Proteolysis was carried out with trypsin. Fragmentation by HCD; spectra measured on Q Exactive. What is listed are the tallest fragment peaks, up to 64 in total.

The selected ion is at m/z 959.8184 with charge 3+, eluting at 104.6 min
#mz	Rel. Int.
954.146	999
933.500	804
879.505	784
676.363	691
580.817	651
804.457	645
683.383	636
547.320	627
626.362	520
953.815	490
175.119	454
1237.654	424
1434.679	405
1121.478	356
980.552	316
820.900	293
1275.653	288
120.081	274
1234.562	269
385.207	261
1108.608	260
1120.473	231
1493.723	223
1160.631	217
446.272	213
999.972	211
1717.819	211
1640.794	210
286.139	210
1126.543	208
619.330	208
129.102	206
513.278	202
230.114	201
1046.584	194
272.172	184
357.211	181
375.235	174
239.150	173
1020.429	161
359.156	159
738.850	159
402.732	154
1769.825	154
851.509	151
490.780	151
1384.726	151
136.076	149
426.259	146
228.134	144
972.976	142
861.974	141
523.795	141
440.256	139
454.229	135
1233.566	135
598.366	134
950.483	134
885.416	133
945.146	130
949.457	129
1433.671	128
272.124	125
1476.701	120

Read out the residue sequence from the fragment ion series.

The precursor has m/z 959.8184 and charge 3+, which gives a neutral mass of 2876.433 Da.

y ladder as read from the C-terminus, with water plus a proton (19.018) as the base:
y1 175.119: +156.101 = R
y3 375.235: +200.116 = a gap that fits L/I + S, or T + V (order open)
y4 446.272: +71.037 = A
y5 547.320: +101.048 = T
y6 676.363: +129.043 = E
y7 804.457: +128.094 = K
y8 933.500: +129.043 = E
y9 1046.584: +113.084 = L/I
y10 1160.631: +114.047 = N
y11 1275.653: +115.022 = D
y(n) 1493.723: +218.070 = a gap that fits A + M(+15.99), or M + S (order open)
y(n) 1640.794: +147.071 = F
y(n) 1769.825: +129.031 = E
Remaining mass between the last y ion and MH+: 1107.62 = a gap that this step does not resolve

b ladder as read from the N-terminus, with a proton (1.007) as the base:
b(n) 513.278: +512.271 = a gap that this step does not resolve
b(n) 626.362: +113.084 = L/I
b(n) 683.383: +57.021 = G
b(n) 879.505: +196.122 = a gap that fits P + V (order open)
b(n) 980.552: +101.047 = T
b(n) 1108.608: +128.056 = Q
b(n) 1237.654: +129.046 = E
b(n) 1384.726: +147.072 = F
b(n) 1717.819: +333.093 = a gap that this step does not resolve

Sequence with mass gaps: [gap 512.271]LG[gap 196.122]TQEF[gap 218.070]DNLEKETA[gap 200.116]R. I and L are not distinguished.

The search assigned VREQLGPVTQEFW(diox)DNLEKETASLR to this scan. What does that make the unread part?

VREQ accounts for the 512.271 gap (calc. 512.271).
PV accounts for the 196.122 gap (calc. 196.121).
W(diox) accounts for the 218.070 gap (calc. 218.069).
SL accounts for the 200.116 gap (calc. 200.116).
The peptide's calculated mass is 2876.430 Da.

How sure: fairly confident, 90%
Fragment assignments: 120.08 (b2-17^2), 175.12 (y1), 228.13 (NL internal), 230.11 (TQ internal), 239.15 (b2-17), 359.16 (TQE internal), 375.24 (y3), 402.73 (y7^2), 440.26 (b8^2), 446.27 (y4), 490.78 (b9^2), 513.28 (b4), 523.80 (y9^2), 547.32 (y5), 580.82 (y10^2), 598.37 (a5), 619.33 (b11^2), 626.36 (b5), 676.36 (y6), 683.38 (b6), 738.85 (y12-17^2), 804.46 (y7), 820.90 (y13^2), 851.51 (a8), 879.51 (b8), 885.42 (y14^2), 933.50 (y8), 949.46 (y15^2), 953.82 (p-18^3), 954.15 (p-17^3), 972.98 (b16^2), 980.55 (b9), 999.97 (y16^2), 1046.58 (y9), 1108.61 (b10), 1126.54 (y19^2), 1160.63 (y10), 1237.65 (b11), 1275.65 (y11), 1384.73 (b12), 1476.70 (y12-17), 1493.72 (y12), 1640.79 (y13), 1717.82 (b14), 1769.83 (y14)